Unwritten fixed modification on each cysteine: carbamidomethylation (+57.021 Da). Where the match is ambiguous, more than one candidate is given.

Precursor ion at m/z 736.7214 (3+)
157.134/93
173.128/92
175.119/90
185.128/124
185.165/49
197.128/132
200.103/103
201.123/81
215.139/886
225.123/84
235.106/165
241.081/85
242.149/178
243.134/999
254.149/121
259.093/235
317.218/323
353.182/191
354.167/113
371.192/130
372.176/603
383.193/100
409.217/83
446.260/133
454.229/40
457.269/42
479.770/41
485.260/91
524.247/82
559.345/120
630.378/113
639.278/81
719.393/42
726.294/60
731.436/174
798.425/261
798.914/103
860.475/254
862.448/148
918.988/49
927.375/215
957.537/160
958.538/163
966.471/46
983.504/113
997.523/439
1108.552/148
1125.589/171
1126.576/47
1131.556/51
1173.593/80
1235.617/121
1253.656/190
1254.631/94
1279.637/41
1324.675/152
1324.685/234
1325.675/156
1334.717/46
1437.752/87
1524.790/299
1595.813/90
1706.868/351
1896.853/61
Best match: IEELQASLAQQHETALEGLK
Assignment confidence: 99%
Other contenders: nothing close
Modified residues: none
Elemental formula: C95H158N26O34
Precursor error: -0.5 ppm
Cleavages seen: 16 of 19
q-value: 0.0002
Measured neutral mass: 2207.142 Da
Peaks accounted for:
317.218,y3+
446.260,y4+
559.345,y5+
630.378,y6+
731.436,y7+
860.475,y8+
997.523,y9+
1125.589,y10+
1253.656,y11+
1324.685,y12+
1437.752,y13+
719.393,y13++
1524.790,y14+
1595.813,y15+
798.425,y15++
862.448,y16++
918.988,y17++
983.504,y18++
243.134,b2+
372.176,b3+
485.260,b4+
1108.552,y10-NH3+
1235.617,y11-H2O+
1706.868,y16-NH3+
225.123,b2-H2O+
354.167,b3-H2O+
966.471,b18-NH3++
215.139,a2+
457.269,a4+
157.134,internal LA-CO
173.128,internal SL-CO
185.128,internal LA
200.103,internal QA
201.123,internal SL
241.081,internal EE-H2O
242.149,internal LQ
259.093,internal EE
353.182,internal ELQ-H2O
371.192,internal ELQ

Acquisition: Source organism: Verticillium dahliae JR2. Proteins were proteolysed with trypsin. Instrument used: Q Exactive HF. Peaks come from MaxQuant's processed lists, in which most multiply charged fragments are given as 1+.